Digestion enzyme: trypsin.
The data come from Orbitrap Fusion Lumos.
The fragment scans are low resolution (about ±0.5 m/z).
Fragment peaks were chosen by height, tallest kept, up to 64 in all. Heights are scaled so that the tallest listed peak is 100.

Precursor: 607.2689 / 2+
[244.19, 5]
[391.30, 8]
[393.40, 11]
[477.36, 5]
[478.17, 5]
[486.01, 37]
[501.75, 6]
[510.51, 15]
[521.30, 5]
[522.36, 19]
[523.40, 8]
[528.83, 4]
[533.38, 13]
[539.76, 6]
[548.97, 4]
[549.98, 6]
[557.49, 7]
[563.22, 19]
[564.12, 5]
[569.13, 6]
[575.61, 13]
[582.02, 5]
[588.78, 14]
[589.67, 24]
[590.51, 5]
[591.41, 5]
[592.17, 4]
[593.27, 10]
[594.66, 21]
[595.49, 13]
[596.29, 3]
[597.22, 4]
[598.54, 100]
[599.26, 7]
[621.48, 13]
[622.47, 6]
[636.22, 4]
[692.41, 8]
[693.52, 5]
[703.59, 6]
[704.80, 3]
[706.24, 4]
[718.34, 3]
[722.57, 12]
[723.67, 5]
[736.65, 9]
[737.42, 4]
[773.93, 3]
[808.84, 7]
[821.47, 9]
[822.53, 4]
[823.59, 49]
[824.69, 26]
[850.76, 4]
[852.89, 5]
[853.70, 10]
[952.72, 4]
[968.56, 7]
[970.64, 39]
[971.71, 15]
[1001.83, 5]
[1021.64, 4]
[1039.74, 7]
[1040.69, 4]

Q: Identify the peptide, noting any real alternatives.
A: GWM[Oxidation]SDVEFAR (99%)

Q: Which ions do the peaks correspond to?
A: y3 +FAR (393.40), y4 +E (522.36), y5 +V (621.48), y6 +D (736.65), y7 +S (823.59), y8 +M[Oxidation] (970.64), y8 2+ (486.01), b2 +GW (244.19), b3 +M[Oxidation] (391.30), b5 +SD (593.27), b6 +V (692.41), b7 +E (821.47), b8 +F (968.56), b9-H2O (1021.64), precursor-H2O 2+ (598.54), y4 M+1 (523.40), y5 M+1 (622.47), b7 M+1 (822.53), y7 M+1 (824.69), y8 M+1 (971.71)

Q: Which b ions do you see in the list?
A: b2, b3, b5, b6, b7 and b8.

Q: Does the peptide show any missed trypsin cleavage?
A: No missed cleavages.